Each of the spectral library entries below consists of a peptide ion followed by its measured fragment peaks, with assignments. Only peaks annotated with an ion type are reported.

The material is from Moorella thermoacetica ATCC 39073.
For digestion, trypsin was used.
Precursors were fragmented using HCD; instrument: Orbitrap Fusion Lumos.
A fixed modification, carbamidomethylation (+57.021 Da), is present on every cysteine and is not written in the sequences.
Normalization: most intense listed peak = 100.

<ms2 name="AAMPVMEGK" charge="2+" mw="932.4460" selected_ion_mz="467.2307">
<mass>129.103 143.082 147.113 169.134 186.124 197.129 201.106 204.135 229.101 261.091 274.123 315.167 328.170 330.673 333.177 396.193 446.207 457.212 464.218 514.234 563.287 642.329 660.340 773.368 791.380 862.417</mass>
<abundance>3 9 2 9 2 10 2 12 8 3 2 7 9 33 10 5 1 14 30 3 15 4 100 1 13 2</abundance>
<ion>"y1-H2O" "b2" "y1" "PV-CO internal" "y2-H2O" "PV internal" "MP-CO internal" "y2" "MP internal" "ME internal" "b3" "y3-H2O" "MPV internal" "y6^2" "y3" "y7^2" "y4-H2O" "PVME internal" "y4" "PVMEG internal" "y5" "y6-H2O" "y6" "y7-H2O" "y7" "y8"</ion>
</ms2>
Reliability: secure

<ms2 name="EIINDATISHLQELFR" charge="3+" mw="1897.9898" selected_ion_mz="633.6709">
<mass>120.081 175.119 215.139 243.134 261.160 515.282 622.345 657.862 692.374 715.377 763.888 772.398 805.456 828.935 942.513 1029.548 1142.630 1243.676</mass>
<abundance>50 22 94 28 32 32 32 52 39 51 29 87 47 44 46 100 33 24</abundance>
<ion>"immonium F" "y1" "a2" "b2" "LF internal" "y8^2" "y10^2" "y11^2" "y5" "y12^2" "y13-NH3^2" "y13^2" "y6" "y14^2" "y7" "y8" "y9" "y10"</ion>
</ms2>
Reliability: secure

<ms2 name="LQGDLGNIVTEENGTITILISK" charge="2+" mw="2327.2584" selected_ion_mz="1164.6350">
<mass>234.145 242.150 285.156 286.138 301.115 328.224 347.228 396.188 398.240 414.199 460.313 573.396 674.446 681.322 698.349 787.529 794.406 910.502 1059.652 1188.687 1317.725 1418.776 1517.846</mass>
<abundance>79 59 46 24 40 24 53 21 24 60 98 33 72 100 32 22 27 21 21 28 25 75 69</abundance>
<ion>"y2" "b2" "LGN internal" "GDL internal" "QGD internal" "ITI internal" "y3" "b4-H2O" "LGNI internal" "b4" "y4" "y5" "y6" "b7-NH3" "b7" "y7" "b8-NH3" "b9" "y10" "y11" "y12" "y13" "y14"</ion>
</ms2>
Reliability: secure

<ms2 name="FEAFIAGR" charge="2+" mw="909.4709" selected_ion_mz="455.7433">
<mass>120.081 158.093 175.119 191.118 215.114 219.113 232.141 249.124 277.119 286.151 303.178 332.197 348.156 416.263 446.736 563.331 634.368 745.398 763.411</mass>
<abundance>44 3 12 4 2 4 4 52 34 7 15 5 11 22 5 33 100 5 22</abundance>
<ion>"immonium F" "y1-NH3" "y1" "AF-CO internal" "y2-NH3" "AF internal" "y2" "a2" "b2" "y3-NH3" "y3" "AFI internal" "b3" "y4" "parent-H2O^2" "y5" "y6" "y7-H2O" "y7"</ion>
</ms2>
Reliability: secure